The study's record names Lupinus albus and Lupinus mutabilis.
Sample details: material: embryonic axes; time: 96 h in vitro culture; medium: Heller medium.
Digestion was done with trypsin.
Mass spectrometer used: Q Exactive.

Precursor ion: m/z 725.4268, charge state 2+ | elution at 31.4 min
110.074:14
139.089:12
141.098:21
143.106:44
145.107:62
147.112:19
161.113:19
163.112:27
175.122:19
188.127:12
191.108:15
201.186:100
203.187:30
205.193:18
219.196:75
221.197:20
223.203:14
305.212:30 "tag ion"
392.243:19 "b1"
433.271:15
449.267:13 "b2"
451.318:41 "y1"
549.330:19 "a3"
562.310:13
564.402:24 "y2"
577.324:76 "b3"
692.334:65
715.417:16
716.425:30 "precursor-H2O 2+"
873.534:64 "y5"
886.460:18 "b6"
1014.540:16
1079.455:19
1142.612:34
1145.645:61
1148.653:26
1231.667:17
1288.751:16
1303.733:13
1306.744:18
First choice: [+304.2054]-SGQPPDLK[+304.2054] (high)
Chemical formula: C50[13C]14H108N16[15N]2O19
Calculated mass: 1448.8449 Da
Matched intensity: 28%
Bond coverage: 5 of 7
Order not shown by the fragments: P4-D6